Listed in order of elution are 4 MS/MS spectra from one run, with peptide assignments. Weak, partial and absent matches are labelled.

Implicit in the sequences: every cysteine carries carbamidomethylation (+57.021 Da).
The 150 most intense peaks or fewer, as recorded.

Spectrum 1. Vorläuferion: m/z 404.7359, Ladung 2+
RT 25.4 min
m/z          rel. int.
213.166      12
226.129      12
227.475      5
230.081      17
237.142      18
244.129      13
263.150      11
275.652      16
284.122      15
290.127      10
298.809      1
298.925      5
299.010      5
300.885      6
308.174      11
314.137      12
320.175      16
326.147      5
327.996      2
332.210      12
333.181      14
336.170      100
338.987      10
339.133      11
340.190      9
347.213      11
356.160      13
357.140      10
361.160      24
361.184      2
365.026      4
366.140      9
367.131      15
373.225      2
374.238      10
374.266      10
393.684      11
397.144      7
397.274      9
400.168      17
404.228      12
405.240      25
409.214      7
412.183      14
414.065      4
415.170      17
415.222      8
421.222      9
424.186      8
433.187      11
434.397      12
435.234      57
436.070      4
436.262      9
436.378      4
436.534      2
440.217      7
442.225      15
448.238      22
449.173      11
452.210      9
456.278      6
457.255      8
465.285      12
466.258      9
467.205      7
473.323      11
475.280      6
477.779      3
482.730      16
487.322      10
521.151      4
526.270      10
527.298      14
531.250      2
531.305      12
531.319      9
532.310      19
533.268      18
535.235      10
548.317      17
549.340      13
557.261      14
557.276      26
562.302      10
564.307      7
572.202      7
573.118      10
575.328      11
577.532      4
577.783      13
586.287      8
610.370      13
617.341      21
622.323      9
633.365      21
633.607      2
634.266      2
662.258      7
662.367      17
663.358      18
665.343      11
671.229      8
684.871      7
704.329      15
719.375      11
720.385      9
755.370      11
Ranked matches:
1. (+27.99)-AVHVLNK [80%]
Measured neutral mass: 807.457 Da
Annotated peaks: y3 374.238; y5 610.370; b3 336.170; b4 435.234; b5 548.317; b6 662.367; y2-NH3 244.129; y4-NH3 456.278; a3 308.174

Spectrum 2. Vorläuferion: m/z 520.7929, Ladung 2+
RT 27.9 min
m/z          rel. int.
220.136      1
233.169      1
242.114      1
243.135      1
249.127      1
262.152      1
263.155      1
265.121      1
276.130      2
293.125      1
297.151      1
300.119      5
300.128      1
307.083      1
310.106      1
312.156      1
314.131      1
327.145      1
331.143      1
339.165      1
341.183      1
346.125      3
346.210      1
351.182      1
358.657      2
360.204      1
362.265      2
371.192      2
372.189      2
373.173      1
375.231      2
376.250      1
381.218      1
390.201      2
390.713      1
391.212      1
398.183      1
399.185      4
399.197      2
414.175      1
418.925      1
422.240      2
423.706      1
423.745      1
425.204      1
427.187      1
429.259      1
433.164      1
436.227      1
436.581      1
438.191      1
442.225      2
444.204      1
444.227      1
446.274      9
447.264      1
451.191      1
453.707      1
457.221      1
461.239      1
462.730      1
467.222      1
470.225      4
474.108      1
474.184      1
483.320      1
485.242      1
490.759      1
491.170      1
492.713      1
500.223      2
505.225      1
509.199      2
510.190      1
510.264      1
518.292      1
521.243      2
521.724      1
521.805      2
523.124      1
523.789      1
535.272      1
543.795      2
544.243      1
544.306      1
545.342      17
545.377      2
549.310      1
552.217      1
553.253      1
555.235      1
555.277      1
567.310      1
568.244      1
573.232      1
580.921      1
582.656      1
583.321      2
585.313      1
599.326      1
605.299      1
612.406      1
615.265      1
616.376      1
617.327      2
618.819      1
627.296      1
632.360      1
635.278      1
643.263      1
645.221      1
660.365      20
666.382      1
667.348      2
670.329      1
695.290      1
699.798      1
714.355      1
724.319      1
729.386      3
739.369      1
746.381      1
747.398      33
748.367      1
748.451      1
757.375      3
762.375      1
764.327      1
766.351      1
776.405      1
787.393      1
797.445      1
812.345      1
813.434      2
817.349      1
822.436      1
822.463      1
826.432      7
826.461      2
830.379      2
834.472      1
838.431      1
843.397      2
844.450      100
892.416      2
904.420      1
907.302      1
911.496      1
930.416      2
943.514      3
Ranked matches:
1. PVPSDVAISR [99%]
Modifications: none | Explained intensity: 56% | Backbone bonds with an ion: 8 of 9 | Measured neutral mass: 1039.571 Da | Stretches of unproven order: S9-R10
Annotated peaks: y2 262.152; y3 375.231; y4 446.274; y5 545.342; y6 660.365; y7 747.398; y8 844.450; y9 943.514; b4 381.218; y7-H2O 729.386; y8-H2O 826.432; int PSD 300.119; int SDVA 373.173; int VPSD 399.185; int PSDVA 470.225

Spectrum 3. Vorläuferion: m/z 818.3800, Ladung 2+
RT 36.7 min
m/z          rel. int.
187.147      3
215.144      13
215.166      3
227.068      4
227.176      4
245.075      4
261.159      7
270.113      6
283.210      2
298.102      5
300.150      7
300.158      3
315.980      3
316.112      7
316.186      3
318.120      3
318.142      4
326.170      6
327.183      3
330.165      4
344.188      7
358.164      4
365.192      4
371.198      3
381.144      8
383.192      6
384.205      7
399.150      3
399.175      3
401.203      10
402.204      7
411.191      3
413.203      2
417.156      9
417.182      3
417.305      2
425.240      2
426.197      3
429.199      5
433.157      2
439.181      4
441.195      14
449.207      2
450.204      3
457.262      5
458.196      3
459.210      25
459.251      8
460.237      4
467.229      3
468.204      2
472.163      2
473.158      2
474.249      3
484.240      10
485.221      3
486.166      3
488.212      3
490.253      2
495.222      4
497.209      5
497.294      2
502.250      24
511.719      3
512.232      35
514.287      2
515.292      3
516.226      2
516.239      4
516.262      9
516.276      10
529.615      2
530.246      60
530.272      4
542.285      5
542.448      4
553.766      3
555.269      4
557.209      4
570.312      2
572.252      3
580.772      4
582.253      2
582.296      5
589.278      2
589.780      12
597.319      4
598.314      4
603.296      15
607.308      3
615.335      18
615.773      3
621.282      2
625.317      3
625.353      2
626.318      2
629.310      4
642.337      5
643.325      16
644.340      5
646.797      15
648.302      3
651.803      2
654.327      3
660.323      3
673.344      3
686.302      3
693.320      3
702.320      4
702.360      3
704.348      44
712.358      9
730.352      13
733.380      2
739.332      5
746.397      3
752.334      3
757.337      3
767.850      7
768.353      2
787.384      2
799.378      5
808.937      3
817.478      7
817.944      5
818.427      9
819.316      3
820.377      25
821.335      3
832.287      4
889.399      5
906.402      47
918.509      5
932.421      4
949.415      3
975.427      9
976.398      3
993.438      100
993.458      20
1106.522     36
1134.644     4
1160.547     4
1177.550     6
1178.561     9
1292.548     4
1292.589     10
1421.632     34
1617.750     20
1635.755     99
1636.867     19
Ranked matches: not identified
Measured neutral mass: 1634.745 Da

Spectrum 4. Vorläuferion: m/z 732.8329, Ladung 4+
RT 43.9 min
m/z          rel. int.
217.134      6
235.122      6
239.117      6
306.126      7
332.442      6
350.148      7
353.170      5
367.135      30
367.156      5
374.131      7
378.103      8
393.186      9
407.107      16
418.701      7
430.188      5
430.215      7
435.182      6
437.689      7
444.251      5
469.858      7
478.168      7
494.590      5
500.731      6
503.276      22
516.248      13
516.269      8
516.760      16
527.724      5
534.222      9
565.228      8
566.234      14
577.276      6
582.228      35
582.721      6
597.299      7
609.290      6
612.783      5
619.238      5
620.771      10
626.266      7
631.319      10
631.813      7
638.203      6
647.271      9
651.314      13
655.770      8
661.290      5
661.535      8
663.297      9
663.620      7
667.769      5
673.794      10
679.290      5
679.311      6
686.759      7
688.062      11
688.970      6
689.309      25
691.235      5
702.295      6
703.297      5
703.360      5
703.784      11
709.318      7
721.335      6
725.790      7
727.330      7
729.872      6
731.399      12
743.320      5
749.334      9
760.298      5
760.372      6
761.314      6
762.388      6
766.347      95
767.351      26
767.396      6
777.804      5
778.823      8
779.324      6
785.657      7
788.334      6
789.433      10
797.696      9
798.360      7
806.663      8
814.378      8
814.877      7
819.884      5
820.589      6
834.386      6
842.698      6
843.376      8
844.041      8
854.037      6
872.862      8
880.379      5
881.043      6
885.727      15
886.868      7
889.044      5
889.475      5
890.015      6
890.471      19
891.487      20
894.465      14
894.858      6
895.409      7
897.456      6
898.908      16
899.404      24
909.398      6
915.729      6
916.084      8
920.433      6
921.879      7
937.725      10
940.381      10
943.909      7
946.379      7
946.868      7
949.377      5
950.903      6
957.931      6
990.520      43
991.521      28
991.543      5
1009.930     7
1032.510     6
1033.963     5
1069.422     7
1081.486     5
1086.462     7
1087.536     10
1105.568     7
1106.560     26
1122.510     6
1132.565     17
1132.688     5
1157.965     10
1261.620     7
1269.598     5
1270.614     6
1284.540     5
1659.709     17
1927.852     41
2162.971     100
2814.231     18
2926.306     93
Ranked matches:
1. LASQHNDPHMCDFIETHYLDEQVK as its M+1 isotope [99%]
Modifications: only the fixed ones | Explained intensity: 28% | Backbone bonds with an ion: 14 of 23 | Measured neutral mass: 2927.302 Da (M+1 peak) | Stretches of unproven order: A2-Q4, C11-D12, F13-I14, Y18-D20, E21-K24
Annotated peaks: y4 503.276; y7 894.465; y8++ 516.269; y9 1132.565; y10 1261.620; y10++ 631.319; y14++ 898.908; y15 1927.852; y16+++ 688.970; y17++ 1081.486; y17+++ 721.335; y19+++ 797.696; y20+++ 843.376; y23 2814.231; b6 651.314; b7 766.347; b9++ 500.731; b12++ 703.784; b7-NH3 749.334; b16-NH3++ 940.381; int DPH 350.148; int HND 367.135; int MCD 407.107; y16+++ iso1 689.309; b7 iso1 767.351; y14++ iso1 899.404

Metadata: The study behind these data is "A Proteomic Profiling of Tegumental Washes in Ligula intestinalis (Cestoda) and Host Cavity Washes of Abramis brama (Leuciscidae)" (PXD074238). The study characterises the host–parasite interface between Ligula intestinalis plerocercoids and their fish host, the common bream. Proteomes of tegumental washes from the parasite surface and of body cavity washes from infected and uninfected bream were compared, with each sample run in duplicate. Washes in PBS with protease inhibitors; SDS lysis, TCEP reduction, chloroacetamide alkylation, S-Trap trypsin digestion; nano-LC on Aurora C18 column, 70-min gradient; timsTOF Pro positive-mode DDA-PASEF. Conditions of this sample: extract: PBS wash with protease inhibitors. Digestion: trypsin. MS instrument: timsTOF Pro.